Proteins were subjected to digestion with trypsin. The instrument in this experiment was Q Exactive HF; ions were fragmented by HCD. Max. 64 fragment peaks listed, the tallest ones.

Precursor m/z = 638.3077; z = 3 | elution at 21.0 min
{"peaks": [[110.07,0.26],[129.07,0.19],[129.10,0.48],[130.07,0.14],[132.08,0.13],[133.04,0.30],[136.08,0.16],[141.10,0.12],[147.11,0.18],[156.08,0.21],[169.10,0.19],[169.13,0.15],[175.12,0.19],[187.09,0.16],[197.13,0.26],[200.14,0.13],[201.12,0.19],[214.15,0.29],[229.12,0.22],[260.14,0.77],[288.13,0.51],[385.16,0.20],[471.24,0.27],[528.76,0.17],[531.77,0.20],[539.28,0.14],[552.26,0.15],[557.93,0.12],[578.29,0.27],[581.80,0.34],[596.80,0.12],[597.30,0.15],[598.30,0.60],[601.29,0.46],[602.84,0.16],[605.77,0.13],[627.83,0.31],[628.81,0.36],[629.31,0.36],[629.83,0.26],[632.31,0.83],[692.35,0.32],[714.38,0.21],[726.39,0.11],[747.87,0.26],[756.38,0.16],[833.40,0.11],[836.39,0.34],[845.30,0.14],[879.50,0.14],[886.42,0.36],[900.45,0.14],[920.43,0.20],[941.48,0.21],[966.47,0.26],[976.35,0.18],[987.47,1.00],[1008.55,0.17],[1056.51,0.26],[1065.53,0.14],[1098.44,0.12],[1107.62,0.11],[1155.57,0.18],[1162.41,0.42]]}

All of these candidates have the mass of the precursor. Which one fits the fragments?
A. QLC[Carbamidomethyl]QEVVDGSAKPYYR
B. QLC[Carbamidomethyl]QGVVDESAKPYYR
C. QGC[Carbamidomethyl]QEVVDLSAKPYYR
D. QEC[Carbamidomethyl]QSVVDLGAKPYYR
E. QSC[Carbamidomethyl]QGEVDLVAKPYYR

A, sequence QLC[Carbamidomethyl]QEVVDGSAKPYYR. b and y ions matched: 13 for A, 6 for B, 3 for C, 3 for D and 3 for E.

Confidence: probable
Interpreted peaks:
175.12 y1 +R
598.30 y4 +PYY
726.39 y5 +K
941.48 y8 +GSA
471.24 y8^2+
1056.51 y9 +D
528.76 y9^2+
1155.57 y10 +V
578.29 y10^2+
627.83 y11^2+ +V
692.35 y12^2+ +E
756.38 y13^2+ +Q
836.39 y14^2+ +C[Carbamidomethyl]
557.93 y14^3+
747.87 y13-NH3^2+
385.16 b3-NH3
214.15 a2
632.31 parent-H2O^3+
133.04 immonium C(cam)
136.08 immonium Y